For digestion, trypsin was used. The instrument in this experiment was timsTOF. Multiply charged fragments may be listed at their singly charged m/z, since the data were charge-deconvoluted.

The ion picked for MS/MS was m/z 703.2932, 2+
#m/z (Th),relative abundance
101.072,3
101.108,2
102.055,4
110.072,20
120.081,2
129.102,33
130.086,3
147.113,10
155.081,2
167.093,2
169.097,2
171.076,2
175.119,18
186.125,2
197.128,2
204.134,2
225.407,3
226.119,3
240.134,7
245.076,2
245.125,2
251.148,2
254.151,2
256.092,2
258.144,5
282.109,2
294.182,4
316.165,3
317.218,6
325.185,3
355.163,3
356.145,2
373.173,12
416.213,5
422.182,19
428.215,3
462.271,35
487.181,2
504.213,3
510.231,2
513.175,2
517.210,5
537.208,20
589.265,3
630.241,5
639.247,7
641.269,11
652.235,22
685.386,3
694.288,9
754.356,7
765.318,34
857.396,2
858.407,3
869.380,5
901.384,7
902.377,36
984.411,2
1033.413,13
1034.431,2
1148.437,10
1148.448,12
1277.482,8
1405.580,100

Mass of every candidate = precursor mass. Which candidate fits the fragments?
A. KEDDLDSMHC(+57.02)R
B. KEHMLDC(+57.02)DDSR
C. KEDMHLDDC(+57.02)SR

Candidate C, KEDMHLDDC(+57.02)SR. Per candidate, the matched b and y ions number 8 for A, 7 for B and 18 for C.

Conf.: 99%
Peak assignments:
ion	m/z
y1+	175.12
y3+	422.18
y4+	537.21
y5+	652.24
y6+	765.32
y7+	902.38
y8+	1033.41
y8++	517.21
y9+	1148.45
y10+	1277.48
y10++	639.25
b2+	258.14
b3+	373.17
b4+	504.21
b5+	641.27
b6+	754.36
b7+	869.38
b8+	984.41
y2-NH3+	245.13
y10-H2O++	630.24
b2-H2O+	240.13
b3-H2O+	355.16
b3-NH3+	356.15
b4-NH3+	487.18
a1+	101.11
precursor-H2O++	694.29
precursor+	1405.58
internal ED	245.08
internal HL	251.15
internal EDMH	513.18
imm. E	102.06
imm. H	110.07